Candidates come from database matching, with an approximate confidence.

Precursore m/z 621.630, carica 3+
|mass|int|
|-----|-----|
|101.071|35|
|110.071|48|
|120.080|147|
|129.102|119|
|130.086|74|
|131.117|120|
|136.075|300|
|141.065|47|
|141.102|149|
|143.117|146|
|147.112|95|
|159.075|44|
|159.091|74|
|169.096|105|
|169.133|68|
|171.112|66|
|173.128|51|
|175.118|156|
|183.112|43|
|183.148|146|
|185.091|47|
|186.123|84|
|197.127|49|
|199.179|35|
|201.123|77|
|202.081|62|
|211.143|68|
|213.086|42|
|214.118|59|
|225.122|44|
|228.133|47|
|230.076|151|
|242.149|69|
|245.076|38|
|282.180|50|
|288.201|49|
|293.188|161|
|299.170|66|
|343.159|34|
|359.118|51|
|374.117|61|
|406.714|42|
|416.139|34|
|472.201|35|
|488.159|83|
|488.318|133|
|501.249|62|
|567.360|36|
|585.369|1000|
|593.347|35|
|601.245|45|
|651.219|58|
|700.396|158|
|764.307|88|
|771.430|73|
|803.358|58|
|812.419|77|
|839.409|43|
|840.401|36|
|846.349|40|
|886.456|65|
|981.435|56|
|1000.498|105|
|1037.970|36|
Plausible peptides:
* INDEEYVNDADPSILR (confidence 0.99)
Modified residues: none
Chemical formula: C79H123N21O31
Intensity explained: 59%
Cleavages seen: 13 of 15
Precursor neutral mass: 1861.868 Da
Peak annotations: 175.118 is y1, 288.201 is y2, 488.318 is y4, 585.369 is y5, 293.188 is y5++, 700.396 is y6, 771.430 is y7, 886.456 is y8, 1000.498 is y9, 228.133 is b2, 343.159 is b3, 472.201 is b4, 601.245 is b5, 764.307 is b6, 567.360 is y5-H2O, 846.349 is b7-NH3, 173.128 is SI-CO internal, 183.112 is SI-H2O internal, 185.091 is PS internal, 186.123 is VN-CO internal, 201.123 is SI internal, 202.081 is ND-CO internal, 213.086 is DP internal, 214.118 is VN internal, 230.076 is ND internal, 245.076 is DE internal, 359.118 is NDE internal, 374.117 is DEE internal, 416.139 is NDAD internal, 488.159 is NDEE internal, 136.075 is immonium Y

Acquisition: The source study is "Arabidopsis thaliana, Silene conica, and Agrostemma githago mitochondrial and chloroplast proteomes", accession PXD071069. The study asks how loss of mitochondrial tRNA and ribosomal protein genes has reshaped the mitochondrial translation machinery, by comparing proteomes of purified mitochondria, purified chloroplasts and total leaf tissue across flowering plants with different mitochondrial gene content. Two biological replicates were taken per species and sample type. This subset holds the Arabidopsis thaliana purified chloroplast replicates. Recorded for this sample: organism: Arabidopsis thaliana; strain: Col-0; material: purified chloroplasts from rosette leaves; time: about 9 weeks after sowing; medium: potting mix, short day (10 h light); extract: PreOmics iST lysis, S-trap tryptic digest. Protease used: trypsin. MS2 spectra: HCD, acquired on Q Exactive HF.